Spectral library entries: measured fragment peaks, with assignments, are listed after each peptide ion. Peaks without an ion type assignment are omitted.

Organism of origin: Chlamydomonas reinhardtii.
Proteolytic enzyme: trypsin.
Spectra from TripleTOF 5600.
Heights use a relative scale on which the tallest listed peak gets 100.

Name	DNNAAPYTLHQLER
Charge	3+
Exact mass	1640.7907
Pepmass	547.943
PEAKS
mz:136.0766; height:9; assignment:immonium Y
mz:212.0637; height:18; assignment:b(2)-H2O
mz:230.0758; height:55; assignment:b(2)
mz:327.0949; height:18; assignment:b(3)-NH3
mz:344.1185; height:27; assignment:b(3)
mz:398.1386; height:18; assignment:b(4)-NH3
mz:415.1608; height:18; assignment:b(4)
mz:545.3085; height:18; assignment:y(4)
mz:578.8128; height:100; assignment:y(9)++
mz:614.3317; height:45; assignment:y(10)++
mz:649.8582; height:18; assignment:y(11)++
mz:650.3546; height:27; assignment:y(11)++ iso1
mz:682.3668; height:45; assignment:y(5)
mz:706.8578; height:18; assignment:y(12)++
mz:795.4454; height:45; assignment:y(6)
mz:896.4896; height:27; assignment:y(7)
mz:1059.5741; height:18; assignment:y(8)
mz:1156.6050; height:18; assignment:y(9)
//
Probability correct: 0.99